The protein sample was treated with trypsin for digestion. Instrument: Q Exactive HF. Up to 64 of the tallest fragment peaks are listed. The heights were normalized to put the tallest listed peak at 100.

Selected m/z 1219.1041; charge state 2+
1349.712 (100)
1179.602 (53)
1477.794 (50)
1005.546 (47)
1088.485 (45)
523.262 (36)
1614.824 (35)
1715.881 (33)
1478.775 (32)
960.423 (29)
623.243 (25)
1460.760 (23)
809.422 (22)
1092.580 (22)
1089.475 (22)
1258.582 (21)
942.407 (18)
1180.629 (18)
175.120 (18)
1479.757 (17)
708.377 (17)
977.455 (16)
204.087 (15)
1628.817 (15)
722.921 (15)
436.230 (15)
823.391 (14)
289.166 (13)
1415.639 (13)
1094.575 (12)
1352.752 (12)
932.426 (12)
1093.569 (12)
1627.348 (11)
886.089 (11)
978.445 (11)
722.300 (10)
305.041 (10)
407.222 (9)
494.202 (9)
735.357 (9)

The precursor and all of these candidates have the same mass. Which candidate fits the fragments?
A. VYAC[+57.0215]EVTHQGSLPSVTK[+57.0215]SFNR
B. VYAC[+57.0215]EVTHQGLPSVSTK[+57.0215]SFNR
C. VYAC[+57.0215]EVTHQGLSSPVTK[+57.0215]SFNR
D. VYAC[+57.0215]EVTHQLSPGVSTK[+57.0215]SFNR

Answer: C
Matched fragment ions of the b and y series: 15 for A, 16 for B, 18 for C and 14 for D.

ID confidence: probable
What each peak is:
  1349.71 y12
  1179.60 y10
  1477.79 y13
  1005.55 y8
  1088.49 b9
  523.26 y4
  1614.82 y14
  1715.88 y15
  960.42 b8
  623.24 b5
  1460.76 y13-NH3
  809.42 y6
  1092.58 y9
  1258.58 b11
  942.41 b8-H2O
  175.12 y1
  708.38 y5
  436.23 y3
  289.17 y2
  1415.64 b13-NH3
  932.43 a8
  494.20 b4